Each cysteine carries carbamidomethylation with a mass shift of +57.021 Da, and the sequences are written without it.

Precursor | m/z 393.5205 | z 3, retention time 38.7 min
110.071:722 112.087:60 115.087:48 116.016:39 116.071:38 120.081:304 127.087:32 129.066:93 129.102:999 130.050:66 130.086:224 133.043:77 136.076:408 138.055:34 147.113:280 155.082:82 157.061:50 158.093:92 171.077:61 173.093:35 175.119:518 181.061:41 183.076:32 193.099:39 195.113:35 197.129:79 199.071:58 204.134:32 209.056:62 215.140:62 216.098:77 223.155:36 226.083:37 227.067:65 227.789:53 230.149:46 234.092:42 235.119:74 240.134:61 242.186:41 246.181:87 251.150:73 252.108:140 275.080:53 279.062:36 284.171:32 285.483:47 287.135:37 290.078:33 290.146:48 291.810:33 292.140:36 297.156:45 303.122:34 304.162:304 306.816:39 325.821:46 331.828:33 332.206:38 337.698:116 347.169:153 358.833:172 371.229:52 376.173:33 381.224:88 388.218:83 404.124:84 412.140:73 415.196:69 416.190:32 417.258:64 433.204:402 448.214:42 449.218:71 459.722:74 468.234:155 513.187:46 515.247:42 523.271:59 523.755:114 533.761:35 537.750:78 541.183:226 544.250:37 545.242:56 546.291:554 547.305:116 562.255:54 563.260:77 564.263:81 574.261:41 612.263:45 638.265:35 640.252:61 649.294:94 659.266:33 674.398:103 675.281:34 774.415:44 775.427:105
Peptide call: NECTKLEER [very high]
Modifications: only the fixed ones | Elemental formula: C46H79N15O19S | Theoretical neutral mass: 1177.5397 Da | Mass error: -0.1 ppm | Cleavages seen: 7 of 8 | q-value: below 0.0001 | Residues whose order the peaks leave open: N1-E2
Peaks accounted for: imm(R-NH3) 112.09; imm(C(cam)) 133.04; y1-NH3 158.09; y1 175.12; a2 216.10; b2-H2O 226.08; b2-NH3 227.07; y2-NH3 287.14; y2 304.16; y5++ 337.70; internal KLE 371.23; y6++ 388.22; b3 404.12; y3-H2O 415.20; y3 433.20; y7-NH3++ 459.72; y7++ 468.23; y8-H2O++ 523.76; y4 546.29; y6 775.43

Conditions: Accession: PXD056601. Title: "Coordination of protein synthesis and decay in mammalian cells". Taxon: Mus musculus. The digestion used trypsin. Instrument: Orbitrap Exploris 480; fragmentation: HCD.